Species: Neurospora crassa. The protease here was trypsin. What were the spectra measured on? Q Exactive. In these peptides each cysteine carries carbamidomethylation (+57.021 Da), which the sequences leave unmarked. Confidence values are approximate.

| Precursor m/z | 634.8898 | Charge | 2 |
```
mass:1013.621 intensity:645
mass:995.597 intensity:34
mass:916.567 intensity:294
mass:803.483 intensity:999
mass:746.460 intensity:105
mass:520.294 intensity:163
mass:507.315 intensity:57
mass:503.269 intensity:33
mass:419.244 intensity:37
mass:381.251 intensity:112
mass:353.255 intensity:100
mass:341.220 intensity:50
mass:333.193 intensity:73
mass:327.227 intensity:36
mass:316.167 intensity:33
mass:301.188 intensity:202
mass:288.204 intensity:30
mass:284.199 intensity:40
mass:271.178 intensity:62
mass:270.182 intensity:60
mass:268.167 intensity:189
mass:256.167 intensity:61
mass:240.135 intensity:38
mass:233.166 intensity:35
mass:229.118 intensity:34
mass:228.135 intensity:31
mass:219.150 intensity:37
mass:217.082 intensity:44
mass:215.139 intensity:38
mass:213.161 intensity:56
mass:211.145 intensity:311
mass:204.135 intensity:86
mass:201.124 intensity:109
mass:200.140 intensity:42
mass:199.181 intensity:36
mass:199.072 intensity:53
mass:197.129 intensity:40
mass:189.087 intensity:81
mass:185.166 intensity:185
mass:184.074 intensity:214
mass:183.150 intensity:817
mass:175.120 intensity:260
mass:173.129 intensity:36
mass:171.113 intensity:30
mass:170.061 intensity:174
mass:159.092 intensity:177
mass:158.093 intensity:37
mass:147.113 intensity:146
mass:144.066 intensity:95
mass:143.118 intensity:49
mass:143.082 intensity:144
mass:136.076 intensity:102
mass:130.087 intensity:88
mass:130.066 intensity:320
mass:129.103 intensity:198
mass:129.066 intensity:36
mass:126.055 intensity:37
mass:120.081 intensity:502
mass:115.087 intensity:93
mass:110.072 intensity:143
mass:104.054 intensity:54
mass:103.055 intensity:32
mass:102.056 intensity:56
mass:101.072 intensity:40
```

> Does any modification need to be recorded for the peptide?
No, there is none to report.

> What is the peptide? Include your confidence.
AALPIGLITMLR
P(correct): 99%

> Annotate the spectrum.
104.054 imm(M); 115.087 a2; 143.082 b2; 158.093 y1-NH3; 175.120 y1; 256.167 b3; 268.167 PIG internal; 271.178 y2-NH3; 284.199 IGL internal; 288.204 y2; 381.251 LPIG internal; 419.244 y3; 503.269 y4-NH3; 507.315 y9++; 520.294 y4; 746.460 y6; 803.483 y7; 916.567 y8; 1013.621 y9

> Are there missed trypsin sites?
No.